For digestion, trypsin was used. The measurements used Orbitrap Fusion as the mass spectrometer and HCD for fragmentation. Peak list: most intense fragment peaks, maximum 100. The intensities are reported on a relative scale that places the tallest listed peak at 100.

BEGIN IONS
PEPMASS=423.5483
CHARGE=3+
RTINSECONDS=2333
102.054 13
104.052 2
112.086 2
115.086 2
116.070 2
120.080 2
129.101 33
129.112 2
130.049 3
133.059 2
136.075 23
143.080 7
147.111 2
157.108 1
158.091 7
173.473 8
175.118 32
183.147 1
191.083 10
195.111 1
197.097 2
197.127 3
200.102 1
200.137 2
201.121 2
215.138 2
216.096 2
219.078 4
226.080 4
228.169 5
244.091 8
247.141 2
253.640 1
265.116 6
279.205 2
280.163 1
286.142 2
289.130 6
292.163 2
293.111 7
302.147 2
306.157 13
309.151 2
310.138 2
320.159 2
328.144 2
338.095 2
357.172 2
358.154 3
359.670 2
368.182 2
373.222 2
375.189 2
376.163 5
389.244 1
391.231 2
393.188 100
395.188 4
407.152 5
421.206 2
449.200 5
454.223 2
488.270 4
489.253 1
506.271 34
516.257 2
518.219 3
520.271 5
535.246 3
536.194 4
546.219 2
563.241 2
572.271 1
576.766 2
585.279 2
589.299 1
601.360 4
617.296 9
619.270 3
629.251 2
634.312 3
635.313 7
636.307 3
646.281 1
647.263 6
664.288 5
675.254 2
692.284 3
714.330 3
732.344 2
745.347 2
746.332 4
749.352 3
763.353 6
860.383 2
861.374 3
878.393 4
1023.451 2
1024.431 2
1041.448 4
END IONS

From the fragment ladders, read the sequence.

The 3+ precursor ion, m/z 423.5483, has neutral mass 1267.623 Da.

y fragments, read from the C-terminus, starting with one water and one proton (19.018):
y1 175.118: +156.100 = R
y2 306.157: +131.039 = M
y3 393.188: +87.031 = S
y4 506.271: +113.083 = L/I
y5 635.313: +129.042 = E
y6 749.352: +114.039 = N
y7 878.393: +129.041 = E
y8 1041.448: +163.055 = Y
Going from the last y ion to the whole peptide (MH+): 227.18 = possibly K + V (order not shown)

b series, reading in from the N-terminus, initial value a proton (1.007):
b2 228.169: +227.162 = possibly K + V (order not shown)
b3 391.231: +163.062 = Y
b4 520.271: +129.040 = E
b5 634.312: +114.041 = N
b6 763.353: +129.041 = E

Together the steps give [227.162 Da]YENELSMR, with each open stretch written as its mass. L is written for L/I.

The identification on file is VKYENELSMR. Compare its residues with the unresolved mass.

227.162: VK, 227.163 by calculation
Total: 1267.623 Da calculated, 1267.623 Da from the precursor.

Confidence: secure
Peak identities: 175.12 y1, 306.16 y2, 393.19 y3, 197.10 y3++, 506.27 y4, 253.64 y4++, 635.31 y5, 749.35 y6, 878.39 y7, 1041.45 y8, 585.28 y9++, 228.17 b2, 391.23 b3, 520.27 b4, 634.31 b5, 763.35 b6, 157.11 y1-H2O, 158.09 y1-NH3, 289.13 y2-NH3, 376.16 y3-NH3, 860.38 y7-H2O, 861.37 y7-NH3, 1023.45 y8-H2O, 1024.43 y8-NH3, 576.77 y9-NH3++, 373.22 b3-H2O, 745.35 b6-H2O, 746.33 b6-NH3, 191.08 int(SM-CO), 201.12 int(LS), 216.10 int(EN-CO), 219.08 int(SM), 226.08 int(EN-H2O), 244.09 int(EN), 265.12 int(YE-CO), 292.16 int(KY), 293.11 int(YE), 357.17 int(NEL), 407.15 int(YEN), 421.21 int(KYE), 535.25 int(KYEN), 536.19 int(YENE), 102.05 E immonium, 104.05 M immonium, 112.09 R-NH3 immonium, 129.11 R immonium, 136.08 Y immonium